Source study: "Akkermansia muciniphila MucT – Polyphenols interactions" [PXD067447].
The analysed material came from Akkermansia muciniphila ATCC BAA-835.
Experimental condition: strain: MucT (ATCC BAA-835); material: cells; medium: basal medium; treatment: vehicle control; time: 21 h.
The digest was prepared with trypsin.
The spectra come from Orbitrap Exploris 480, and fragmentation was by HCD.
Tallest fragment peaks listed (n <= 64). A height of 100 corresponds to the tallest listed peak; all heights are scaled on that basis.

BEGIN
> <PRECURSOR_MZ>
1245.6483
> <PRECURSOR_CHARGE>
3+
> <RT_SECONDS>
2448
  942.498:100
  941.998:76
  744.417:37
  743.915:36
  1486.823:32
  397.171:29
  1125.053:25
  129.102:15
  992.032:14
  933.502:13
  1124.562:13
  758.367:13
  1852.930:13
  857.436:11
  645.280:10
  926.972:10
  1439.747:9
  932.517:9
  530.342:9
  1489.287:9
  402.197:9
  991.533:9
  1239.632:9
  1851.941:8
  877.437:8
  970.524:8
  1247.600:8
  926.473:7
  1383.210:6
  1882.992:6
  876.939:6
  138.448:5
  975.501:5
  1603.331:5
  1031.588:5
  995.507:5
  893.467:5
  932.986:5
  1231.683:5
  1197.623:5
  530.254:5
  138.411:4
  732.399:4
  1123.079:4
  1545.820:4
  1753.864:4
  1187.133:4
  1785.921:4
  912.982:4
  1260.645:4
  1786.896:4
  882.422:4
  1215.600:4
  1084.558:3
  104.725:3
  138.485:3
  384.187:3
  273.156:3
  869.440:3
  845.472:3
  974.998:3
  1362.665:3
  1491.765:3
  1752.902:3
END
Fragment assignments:
- y4, 530.342
- y27^2, 1489.287
- y32^3, 1197.623
- b3 +SGK, 273.156
- b4 +E, 402.197
- b5 +Q, 530.254
- b6 +D, 645.280
- b7 +I, 758.367
- b30^2, 1603.331
- y1-18, 129.102
- b4-18, 384.187
- b33-18^2, 1785.921
- precursor-18^3, 1239.632
What it could be:
  SGKEQDIILSMFKFDVPPSDPGTSLVSLTDRNLK, uncertain, 60%